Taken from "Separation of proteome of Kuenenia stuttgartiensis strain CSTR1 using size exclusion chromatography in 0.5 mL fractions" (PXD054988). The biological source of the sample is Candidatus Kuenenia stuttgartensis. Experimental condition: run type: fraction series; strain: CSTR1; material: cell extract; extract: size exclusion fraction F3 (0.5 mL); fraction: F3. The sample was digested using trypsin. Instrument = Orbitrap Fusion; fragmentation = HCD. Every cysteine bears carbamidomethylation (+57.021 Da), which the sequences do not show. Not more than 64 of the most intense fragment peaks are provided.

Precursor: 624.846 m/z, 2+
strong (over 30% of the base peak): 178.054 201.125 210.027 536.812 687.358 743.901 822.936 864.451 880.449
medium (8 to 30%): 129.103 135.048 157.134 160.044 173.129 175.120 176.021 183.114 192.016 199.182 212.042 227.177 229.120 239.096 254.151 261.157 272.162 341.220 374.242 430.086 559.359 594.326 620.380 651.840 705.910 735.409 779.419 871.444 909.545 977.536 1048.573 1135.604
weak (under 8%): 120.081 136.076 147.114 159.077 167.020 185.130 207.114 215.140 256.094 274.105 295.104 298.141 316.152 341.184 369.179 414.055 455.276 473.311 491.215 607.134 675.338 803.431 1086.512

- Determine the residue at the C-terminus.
  Lysine, written K.

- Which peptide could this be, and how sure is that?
  ISALEDFVINK
Confidence: 99%

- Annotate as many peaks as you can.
  120.08 [immonium F], 129.10 [y(1)-H2O], 147.11 [y(1)], 173.13 [a(2)], 183.11 [b(2)-H2O], 201.13 [b(2)], 254.15 [b(3)-H2O], 261.16 [y(2)], 272.16 [b(3)], 374.24 [y(3)], 473.31 [y(4)], 491.22 [internal EDFV], 620.38 [y(5)], 735.41 [y(6)], 864.45 [y(7)], 977.54 [y(8)], 1048.57 [y(9)], 1135.60 [y(10)]

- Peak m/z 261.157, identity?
  m/z 261.157 represents y(2), namely the last 2 residues (NK), charge 1+.

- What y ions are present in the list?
  y1, y2, y3, y4, y5, y6, y7, y8, y9 and y10.